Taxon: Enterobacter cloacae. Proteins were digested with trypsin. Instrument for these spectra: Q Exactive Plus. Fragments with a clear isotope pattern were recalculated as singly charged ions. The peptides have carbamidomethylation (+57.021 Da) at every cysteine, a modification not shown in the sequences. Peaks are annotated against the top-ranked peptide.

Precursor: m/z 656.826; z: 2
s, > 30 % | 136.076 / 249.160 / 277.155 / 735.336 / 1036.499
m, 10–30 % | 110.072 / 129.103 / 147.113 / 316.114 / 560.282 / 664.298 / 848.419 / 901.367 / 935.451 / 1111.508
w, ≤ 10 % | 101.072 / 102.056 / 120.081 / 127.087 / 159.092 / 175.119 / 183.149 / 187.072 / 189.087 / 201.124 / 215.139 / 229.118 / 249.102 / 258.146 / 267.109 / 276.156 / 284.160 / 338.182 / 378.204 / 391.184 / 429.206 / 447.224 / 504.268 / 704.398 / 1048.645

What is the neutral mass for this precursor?
It is 1311.637 Da, since (m/z − 1.00728) × 2 gives that value.

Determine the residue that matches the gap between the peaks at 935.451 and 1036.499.
A difference of 101.048 is observed; it matches threonine (T), residue mass 101.048.

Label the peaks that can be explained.
E immonium (102.056), y1-H2O (129.103), Y immonium (136.076), y1 (147.113), TS internal (189.087), SI internal (201.124), IT internal (215.139), LD internal (229.118), a2 (249.160), y2-H2O (258.146), y2 (276.156), b2 (277.155), b3 (378.204), y3 (391.184), b4-H2O (447.224), y4 (504.268), y5 (664.298), y6 (735.336), y7 (848.419), y8 (935.451), y9 (1036.499)

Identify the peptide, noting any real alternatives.
  YITSIACLDEK: 0.99

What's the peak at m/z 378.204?
The m/z 378.204 peak is b3, meaning the first 3 residues (YIT), charge 1+.

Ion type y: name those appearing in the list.
y1, y2, y3, y4, y5, y6, y7, y8 and y9.